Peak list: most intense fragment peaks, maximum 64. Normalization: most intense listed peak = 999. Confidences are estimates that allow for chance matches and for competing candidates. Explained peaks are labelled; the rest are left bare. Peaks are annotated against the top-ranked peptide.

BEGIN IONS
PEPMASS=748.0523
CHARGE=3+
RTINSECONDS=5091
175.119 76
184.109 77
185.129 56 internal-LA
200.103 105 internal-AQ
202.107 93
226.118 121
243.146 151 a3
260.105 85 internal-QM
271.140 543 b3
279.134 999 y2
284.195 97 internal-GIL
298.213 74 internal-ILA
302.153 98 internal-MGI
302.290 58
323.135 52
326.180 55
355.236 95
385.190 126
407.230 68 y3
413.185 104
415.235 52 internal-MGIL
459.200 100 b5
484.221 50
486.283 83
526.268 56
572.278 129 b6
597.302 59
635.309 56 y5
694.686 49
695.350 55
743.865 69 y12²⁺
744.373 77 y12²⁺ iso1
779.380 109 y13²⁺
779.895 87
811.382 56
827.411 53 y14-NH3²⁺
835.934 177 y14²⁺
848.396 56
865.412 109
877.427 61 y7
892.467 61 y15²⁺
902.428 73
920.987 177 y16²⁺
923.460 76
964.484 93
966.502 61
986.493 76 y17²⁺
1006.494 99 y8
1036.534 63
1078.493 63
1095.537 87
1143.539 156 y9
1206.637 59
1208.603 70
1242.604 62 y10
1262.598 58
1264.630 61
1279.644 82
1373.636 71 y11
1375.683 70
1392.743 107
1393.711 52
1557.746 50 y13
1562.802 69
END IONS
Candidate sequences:
1. AAQMGILALMVHEELNNKPY (0.99)
Monoisotopic mass: 2241.1286 Da
Measured neutral mass: 2241.135 Da
Cleavage: one end was not made by the enzyme

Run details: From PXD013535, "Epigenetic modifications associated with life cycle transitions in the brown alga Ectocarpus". The sample was taken from Ectocarpus siliculosus. Recorded for this sample: strain: Ec32; material: histones from isolated nuclei; extract: acid-extracted histones, SDS-PAGE gel band, protease digest. Protease for the digest: trypsin. Fragmentation was carried out by HCD, with Q Exactive HF-X as the instrument.